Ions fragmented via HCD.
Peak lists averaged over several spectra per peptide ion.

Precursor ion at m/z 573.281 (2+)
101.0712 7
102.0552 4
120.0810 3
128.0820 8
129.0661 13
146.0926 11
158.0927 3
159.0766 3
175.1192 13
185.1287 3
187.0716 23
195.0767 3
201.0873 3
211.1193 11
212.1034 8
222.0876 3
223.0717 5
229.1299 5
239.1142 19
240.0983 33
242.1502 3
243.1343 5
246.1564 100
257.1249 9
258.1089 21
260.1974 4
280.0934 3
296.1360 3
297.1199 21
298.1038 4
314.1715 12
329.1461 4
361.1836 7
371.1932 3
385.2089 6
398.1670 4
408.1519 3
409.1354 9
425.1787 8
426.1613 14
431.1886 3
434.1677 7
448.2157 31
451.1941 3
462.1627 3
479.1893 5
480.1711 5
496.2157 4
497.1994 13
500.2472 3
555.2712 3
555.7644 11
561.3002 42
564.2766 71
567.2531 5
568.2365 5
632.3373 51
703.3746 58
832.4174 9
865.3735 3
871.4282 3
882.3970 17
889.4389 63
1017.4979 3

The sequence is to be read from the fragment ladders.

The precursor is at m/z 573.281, its charge is 2+, and its neutral mass is 1144.547 Da.

y series | from C-terminus | start H2O + H+ (19.018):
y1 175.1192: +156.1014 = R
y2 246.1564: +71.0372 = A
y3 361.1836: +115.0272 = D
y4 448.2157: +87.0321 = S
y5 561.3002: +113.0845 = L/I
y6 632.3373: +71.0371 = A
y7 703.3746: +71.0373 = A
y8 832.4174: +129.0428 = E
y9 889.4389: +57.0215 = G
y10 1017.4979: +128.0590 = Q
Remaining mass between the last y ion and MH+: 128.06 = Q

The match is the peptide QQGEAALSDAR. Its calculated mass is 1144.547 Da. The masses do not tell L from I, so that choice is not read from the ladders.

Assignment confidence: 99%
Fragment ions: y1 (175.1192), y2 (246.1564), y3 (361.1836), y4 (448.2157), y5 (561.3002), y6 (632.3373), y7 (703.3746), y8 (832.4174), y9 (889.4389), y10 (1017.4979), b2 (257.1249), y1-NH3 (158.0927), y4-NH3 (431.1886), y9-H2O (871.4282), y10-H2O²⁺ (500.2472), b2-H2O (239.1142), b2-NH3 (240.0983), b3-H2O (296.1360), b3-NH3 (297.1199), b4-H2O (425.1787), b4-NH3 (426.1613), b5-H2O (496.2157), b5-NH3 (497.1994), b6-H2O (567.2531), b6-NH3 (568.2365), b9-H2O (882.3970), a1 (101.0712), a2 (229.1299), precursor-H2O²⁺ (564.2766), int(GE-CO) (159.0766), int(AL) (185.1287), int(GE) (187.0716), int(EA) (201.0873), int(GEA) (258.1089), int(GEAA) (329.1461), int(EAAL) (385.2089), E immonium (102.0552)